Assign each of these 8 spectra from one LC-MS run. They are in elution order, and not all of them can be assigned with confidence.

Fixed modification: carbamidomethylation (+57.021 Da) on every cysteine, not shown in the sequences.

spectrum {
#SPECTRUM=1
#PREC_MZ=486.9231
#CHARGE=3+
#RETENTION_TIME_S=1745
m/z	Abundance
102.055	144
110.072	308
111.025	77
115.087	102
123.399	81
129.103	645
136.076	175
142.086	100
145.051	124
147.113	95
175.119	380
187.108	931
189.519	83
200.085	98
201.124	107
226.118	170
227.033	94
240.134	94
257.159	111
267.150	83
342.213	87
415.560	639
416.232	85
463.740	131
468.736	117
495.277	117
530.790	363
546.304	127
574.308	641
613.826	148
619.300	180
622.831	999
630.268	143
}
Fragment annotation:
175.119: y1
619.300: y5
495.277: y9²⁺
530.790: y10²⁺
574.308: y11²⁺
622.831: y12²⁺
415.560: y12³⁺
613.826: y12-H2O²⁺
187.108: a2
201.124: internal IS
102.055: imm(E)
Suggested sequence: DVPSAGGKKDISER, 90%
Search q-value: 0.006

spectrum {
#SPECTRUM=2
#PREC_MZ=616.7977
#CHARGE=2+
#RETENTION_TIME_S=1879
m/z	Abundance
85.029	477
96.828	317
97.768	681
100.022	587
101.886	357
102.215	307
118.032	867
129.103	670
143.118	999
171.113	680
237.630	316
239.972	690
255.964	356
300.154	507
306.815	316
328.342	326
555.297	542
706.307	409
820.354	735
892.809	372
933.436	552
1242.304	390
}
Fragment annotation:
706.307: y6
820.354: y7
933.436: y8
171.113: b2
300.154: b3
143.118: a2
Suggested sequence: AVELNSENNSR, 90%
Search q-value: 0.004

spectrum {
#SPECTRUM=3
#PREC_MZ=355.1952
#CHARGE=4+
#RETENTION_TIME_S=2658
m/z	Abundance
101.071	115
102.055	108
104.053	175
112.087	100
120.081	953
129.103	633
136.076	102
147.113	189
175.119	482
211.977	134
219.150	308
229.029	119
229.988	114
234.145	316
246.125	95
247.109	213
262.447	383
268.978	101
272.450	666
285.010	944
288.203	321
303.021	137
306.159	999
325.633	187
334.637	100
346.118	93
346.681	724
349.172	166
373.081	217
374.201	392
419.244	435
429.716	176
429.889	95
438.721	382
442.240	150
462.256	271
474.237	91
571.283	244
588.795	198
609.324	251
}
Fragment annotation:
175.119: y1
306.159: y2
374.201: y6²⁺
438.721: y7²⁺
474.237: y8²⁺
588.795: y10²⁺
429.716: y7-H2O²⁺
442.240: internal GLRD
101.071: imm(Q)
102.055: imm(E)
104.053: imm(M)
112.087: imm(R-NH3)
Suggested sequence: IKQTAEGLRDMR, 99%
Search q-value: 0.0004

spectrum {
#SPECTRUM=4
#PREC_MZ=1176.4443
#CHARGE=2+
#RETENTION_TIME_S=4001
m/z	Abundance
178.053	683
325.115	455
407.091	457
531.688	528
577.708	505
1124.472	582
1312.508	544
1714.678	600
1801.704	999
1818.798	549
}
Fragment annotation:
1124.472: y14
1312.508: y16
1714.678: y20
1801.704: y21
Suggested sequence: SMSGGMSGSEEGMSGSEGGMSGGGGGK, 60%

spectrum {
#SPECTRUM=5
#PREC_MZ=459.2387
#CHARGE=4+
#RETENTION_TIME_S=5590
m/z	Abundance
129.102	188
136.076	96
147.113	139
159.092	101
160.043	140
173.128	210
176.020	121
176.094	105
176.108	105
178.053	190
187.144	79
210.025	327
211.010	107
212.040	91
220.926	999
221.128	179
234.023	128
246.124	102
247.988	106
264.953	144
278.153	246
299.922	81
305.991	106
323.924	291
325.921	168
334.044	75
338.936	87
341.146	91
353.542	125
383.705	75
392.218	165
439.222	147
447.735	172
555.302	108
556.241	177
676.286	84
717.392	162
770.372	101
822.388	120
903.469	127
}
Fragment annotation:
147.113: y1
278.153: y2
556.241: y4
770.372: y6
555.302: b5
383.705: b7²⁺
447.735: b8²⁺
129.102: y1-H2O
439.222: b8-NH3²⁺
136.076: imm(Y)
Suggested sequence: HKFAAPNQVATIYDMK, 90%
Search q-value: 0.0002

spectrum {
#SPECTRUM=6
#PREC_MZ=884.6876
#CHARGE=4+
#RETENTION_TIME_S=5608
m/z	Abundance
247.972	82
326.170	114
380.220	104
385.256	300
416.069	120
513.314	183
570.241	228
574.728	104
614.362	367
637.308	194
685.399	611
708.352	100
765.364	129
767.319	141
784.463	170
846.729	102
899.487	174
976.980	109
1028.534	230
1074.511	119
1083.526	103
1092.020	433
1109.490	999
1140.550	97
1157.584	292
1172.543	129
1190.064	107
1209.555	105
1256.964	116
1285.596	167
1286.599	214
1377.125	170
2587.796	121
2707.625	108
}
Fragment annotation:
385.256: y3
513.314: y4
614.362: y5
685.399: y6
784.463: y7
899.487: y8
1028.534: y9
1157.584: y10
765.364: b7
1209.555: b11
976.980: b18²⁺
1092.020: b20²⁺
1140.550: b21²⁺
1190.064: b22²⁺
1083.526: b30³⁺
326.170: internal EPV
570.241: internal PVEED
Suggested sequence: TSKPYSTVDETATNKESITEPVEEDVATQPIR, 90%
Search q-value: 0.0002

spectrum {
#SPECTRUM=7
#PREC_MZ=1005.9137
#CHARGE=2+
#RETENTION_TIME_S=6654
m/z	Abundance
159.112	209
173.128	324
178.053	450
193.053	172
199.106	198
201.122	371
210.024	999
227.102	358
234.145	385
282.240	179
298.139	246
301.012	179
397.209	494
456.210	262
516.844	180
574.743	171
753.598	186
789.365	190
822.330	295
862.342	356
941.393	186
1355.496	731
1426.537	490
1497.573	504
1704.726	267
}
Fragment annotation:
822.330: y5
1355.496: y10
1426.537: y11
1497.573: y12
862.342: y14²⁺
201.122: b2
173.128: a2
298.139: internal PEA
456.210: internal PEAAS
Suggested sequence: SISPEAASDEDSWCWDR, 90%
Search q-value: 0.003

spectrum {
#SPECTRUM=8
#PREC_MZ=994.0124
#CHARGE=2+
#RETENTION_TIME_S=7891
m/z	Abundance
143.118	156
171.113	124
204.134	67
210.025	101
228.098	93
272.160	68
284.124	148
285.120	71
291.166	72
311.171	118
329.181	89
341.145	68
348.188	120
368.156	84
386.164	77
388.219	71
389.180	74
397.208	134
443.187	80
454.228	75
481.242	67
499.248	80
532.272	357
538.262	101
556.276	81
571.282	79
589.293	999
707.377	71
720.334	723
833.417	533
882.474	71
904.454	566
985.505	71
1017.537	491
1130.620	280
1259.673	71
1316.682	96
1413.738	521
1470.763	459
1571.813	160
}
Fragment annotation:
204.134: y2
291.166: y3
348.188: y4
532.272: y6
589.293: y7
720.334: y8
833.417: y9
904.454: y10
1017.537: y11
1130.620: y12
1259.673: y13
1316.682: y14
1413.738: y15
707.377: y15²⁺
1470.763: y16
1571.813: y17
171.113: b2
272.160: b3
329.181: b4
571.282: y7-H2O
311.171: b4-H2O
499.248: b6-H2O
556.276: b7-H2O
143.118: a2
985.505: p-NH3²⁺
284.124: internal PGE
341.145: internal GPGE
386.164: internal PSGSG
397.208: internal PGEI
Suggested sequence: GITGSTGPGEILALMGPSGSGK, 99%
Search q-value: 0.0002

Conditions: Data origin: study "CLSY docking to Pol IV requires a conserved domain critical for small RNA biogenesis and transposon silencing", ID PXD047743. The sample was sourced from Arabidopsis thaliana. Immunoprecipitation and mass spectrometry of Pol IV complexes from Arabidopsis flowers. NRPD1-3xFLAG variants (wild type, CYC to AAA, YPMF to AAAA) were expressed in nrpd1-3 mutants to test association with CLSY proteins. Non-transgenic wild type controls were used for CLSY IPs. Experimental condition: material: flowers, immunoprecipitated. Digestion protease: trypsin. Which instrument? Q Exactive.